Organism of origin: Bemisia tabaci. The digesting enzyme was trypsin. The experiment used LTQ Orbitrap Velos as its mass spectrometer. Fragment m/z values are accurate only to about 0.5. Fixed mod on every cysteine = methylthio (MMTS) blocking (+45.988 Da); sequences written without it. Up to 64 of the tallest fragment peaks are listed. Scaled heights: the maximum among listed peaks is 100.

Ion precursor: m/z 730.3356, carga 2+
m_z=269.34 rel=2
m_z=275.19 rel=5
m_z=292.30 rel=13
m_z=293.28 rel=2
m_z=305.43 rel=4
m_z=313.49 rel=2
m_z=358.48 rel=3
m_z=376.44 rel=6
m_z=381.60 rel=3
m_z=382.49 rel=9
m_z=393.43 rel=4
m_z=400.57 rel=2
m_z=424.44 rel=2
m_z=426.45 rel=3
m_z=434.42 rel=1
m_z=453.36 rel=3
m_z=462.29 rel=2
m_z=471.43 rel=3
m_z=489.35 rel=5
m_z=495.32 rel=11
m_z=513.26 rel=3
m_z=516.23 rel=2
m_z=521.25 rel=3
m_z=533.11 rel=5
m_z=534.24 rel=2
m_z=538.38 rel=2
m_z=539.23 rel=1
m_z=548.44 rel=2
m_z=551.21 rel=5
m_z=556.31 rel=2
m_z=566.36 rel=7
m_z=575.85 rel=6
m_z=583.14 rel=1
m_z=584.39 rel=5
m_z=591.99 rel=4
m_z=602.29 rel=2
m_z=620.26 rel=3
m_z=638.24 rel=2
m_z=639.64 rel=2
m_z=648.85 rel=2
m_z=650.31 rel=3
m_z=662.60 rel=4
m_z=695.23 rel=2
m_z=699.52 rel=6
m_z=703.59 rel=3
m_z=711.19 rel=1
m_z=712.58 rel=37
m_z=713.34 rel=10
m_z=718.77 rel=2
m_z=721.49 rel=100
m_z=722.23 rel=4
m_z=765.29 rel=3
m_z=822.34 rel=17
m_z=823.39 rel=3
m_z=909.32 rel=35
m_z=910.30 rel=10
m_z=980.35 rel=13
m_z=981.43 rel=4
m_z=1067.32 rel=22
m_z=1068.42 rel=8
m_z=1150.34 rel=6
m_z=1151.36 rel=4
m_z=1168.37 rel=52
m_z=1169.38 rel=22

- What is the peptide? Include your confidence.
  #1 YQTSASGDESSSLK, probable

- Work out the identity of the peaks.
  521.25 is y5; 533.11 is b5-H2O; 551.21 is b5; 620.26 is b6-H2O; 638.24 is b6; 648.85 is y13++; 650.31 is y6; 695.23 is b7; 721.49 is p-H2O++; 765.29 is y7; 822.34 is y8; 823.39 is y8 iso1; 909.32 is y9; 910.30 is y9 iso1; 980.35 is y10; 981.43 is y10 iso1; 1067.32 is y11; 1068.42 is y11 iso1; 1150.34 is y12-H2O; 1168.37 is y12; 1169.38 is y12 iso1